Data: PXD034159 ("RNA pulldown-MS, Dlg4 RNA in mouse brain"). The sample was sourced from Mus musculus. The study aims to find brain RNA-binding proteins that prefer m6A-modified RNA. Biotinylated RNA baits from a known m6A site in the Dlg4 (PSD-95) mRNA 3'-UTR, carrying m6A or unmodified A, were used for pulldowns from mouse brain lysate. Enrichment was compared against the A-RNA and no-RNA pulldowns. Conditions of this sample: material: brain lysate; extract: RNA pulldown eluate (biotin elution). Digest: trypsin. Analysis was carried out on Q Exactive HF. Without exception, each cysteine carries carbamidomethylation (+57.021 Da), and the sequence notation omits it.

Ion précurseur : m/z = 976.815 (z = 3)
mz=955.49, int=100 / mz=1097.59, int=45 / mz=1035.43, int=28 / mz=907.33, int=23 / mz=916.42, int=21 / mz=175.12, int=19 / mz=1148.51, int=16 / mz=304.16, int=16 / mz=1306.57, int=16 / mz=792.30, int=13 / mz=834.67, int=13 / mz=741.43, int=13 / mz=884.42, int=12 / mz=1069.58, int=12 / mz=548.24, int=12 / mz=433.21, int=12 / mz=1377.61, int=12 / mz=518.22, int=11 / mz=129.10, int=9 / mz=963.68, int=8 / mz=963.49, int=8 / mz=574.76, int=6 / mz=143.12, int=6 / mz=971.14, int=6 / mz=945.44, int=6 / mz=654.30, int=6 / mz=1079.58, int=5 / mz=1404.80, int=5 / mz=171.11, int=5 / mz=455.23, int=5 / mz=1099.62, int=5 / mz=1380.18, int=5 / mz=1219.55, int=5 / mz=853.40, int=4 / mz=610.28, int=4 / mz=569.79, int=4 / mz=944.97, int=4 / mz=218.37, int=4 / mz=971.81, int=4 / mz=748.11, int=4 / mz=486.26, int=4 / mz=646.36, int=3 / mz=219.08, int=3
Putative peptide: AVSEVVRPASTPPIM(ox)ASAIKDEDDEER, 99%
Matched intensity: 82%
Backbone bonds with an ion: 17 of 26
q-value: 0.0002
Source protein: SRC kinase signaling inhibitor 1 (Srcin1, Q9QWI6)
Position in protein: 1125-1151
Measured neutral mass: 2927.423 Da
Peak annotations:
mz=955.49, int=100, ann=parent-CH4SO³⁺ / mz=1097.59, int=45, ann=b11 / mz=1035.43, int=28, ann=y8 / mz=907.33, int=23, ann=y7 / mz=916.42, int=21, ann=y16²⁺ / mz=175.12, int=19, ann=y1 / mz=1148.51, int=16, ann=y9 / mz=304.16, int=16, ann=y2 / mz=1306.57, int=16, ann=y11 / mz=792.30, int=13, ann=y6 / mz=834.67, int=13, ann=n/a / mz=741.43, int=13, ann=b7 / mz=884.42, int=12, ann=y16-CH4SO²⁺ / mz=1069.58, int=12, ann=n/a / mz=548.24, int=12, ann=y4 / mz=433.21, int=12, ann=y3 / mz=1377.61, int=12, ann=y12 / mz=518.22, int=11, ann=y8²⁺ / mz=129.10, int=9, ann=n/a / mz=963.68, int=8, ann=n/a / mz=963.49, int=8, ann=n/a / mz=574.76, int=6, ann=y9²⁺ / mz=143.12, int=6, ann=a2 / mz=971.14, int=6, ann=parent-NH3³⁺ / mz=945.44, int=6, ann=n/a / mz=654.30, int=6, ann=n/a / mz=1079.58, int=5, ann=b11-H2O / mz=1404.80, int=5, ann=b14 / mz=171.11, int=5, ann=b2 / mz=455.23, int=5, ann=PPIM(ox) internal / mz=1099.62, int=5, ann=n/a / mz=1380.18, int=5, ann=n/a / mz=1219.55, int=5, ann=y10 / mz=853.40, int=4, ann=n/a / mz=610.28, int=4, ann=y10²⁺ / mz=569.79, int=4, ann=n/a / mz=944.97, int=4, ann=n/a / mz=218.37, int=4, ann=n/a / mz=971.81, int=4, ann=n/a / mz=748.11, int=4, ann=n/a / mz=486.26, int=4, ann=b5 / mz=646.36, int=3, ann=b13²⁺ / mz=219.08, int=3, ann=M(ox)A internal